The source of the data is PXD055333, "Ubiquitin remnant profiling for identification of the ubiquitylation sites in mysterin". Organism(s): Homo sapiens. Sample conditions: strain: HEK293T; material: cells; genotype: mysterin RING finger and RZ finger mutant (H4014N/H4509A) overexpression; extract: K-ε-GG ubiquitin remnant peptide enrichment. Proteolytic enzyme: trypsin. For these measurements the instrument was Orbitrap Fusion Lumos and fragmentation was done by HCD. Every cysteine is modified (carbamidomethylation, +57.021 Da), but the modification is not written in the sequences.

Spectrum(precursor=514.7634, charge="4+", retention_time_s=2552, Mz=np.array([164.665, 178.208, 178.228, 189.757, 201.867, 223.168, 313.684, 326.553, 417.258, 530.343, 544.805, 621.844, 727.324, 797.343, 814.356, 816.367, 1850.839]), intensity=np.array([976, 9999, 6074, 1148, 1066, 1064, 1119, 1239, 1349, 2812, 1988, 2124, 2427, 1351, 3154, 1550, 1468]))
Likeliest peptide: KPQEEDSPGPSTSSVLK(gg)R, fairly confident
PTMs: a diglycine remnant of ubiquitin on K17
Species: Homo sapiens
Explained peaks: 417.26 = y2, 530.34 = y3, 544.81 = y9++, 621.84 = y11++, 727.32 = b6, 814.36 = b7